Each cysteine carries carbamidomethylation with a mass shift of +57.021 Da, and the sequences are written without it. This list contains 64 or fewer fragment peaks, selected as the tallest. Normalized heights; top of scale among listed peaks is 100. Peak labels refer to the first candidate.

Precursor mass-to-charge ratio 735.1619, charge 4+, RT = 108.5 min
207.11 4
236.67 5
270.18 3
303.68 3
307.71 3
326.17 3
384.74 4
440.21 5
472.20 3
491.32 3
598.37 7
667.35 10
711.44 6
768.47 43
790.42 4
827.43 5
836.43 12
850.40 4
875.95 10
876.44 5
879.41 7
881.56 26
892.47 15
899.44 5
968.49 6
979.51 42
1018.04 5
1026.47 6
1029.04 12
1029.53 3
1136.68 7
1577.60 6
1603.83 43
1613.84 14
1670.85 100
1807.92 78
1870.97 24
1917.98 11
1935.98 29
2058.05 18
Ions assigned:
1613.84,y14
1670.85,y15
892.47,y16^2+
1870.97,y17
979.51,y18^2+
1029.04,y19^2+
598.37,b6
711.44,b7
768.47,b8
384.74,b8^2+
881.56,b9
827.43,y15-NH3^2+
1136.68,b12-H2O
270.18,int(GIV)
Candidate: RAVITGLGIVSSIGNNQQEVLASLREGR
P(correct): 90%
Calculated mass: 2936.6156 Da | Matched intensity: 52% | Cleavages seen: 9 of 27 | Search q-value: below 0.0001 | Observed mass: 2936.618 Da | Order not fixed by the main ion series: R1-G6, N15-R28

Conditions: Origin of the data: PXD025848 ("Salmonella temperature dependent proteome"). The sample derives from Salmonella enterica subsp. enterica serovar Typhimurium str. 14028S. Sample conditions: strain: 14028s (NCTC 12023); genotype: wild type; material: whole cell lysate; treatment: growth temperature 20 °C; medium: LB medium. For digestion, trypsin was used. MS/MS acquired on Q Exactive.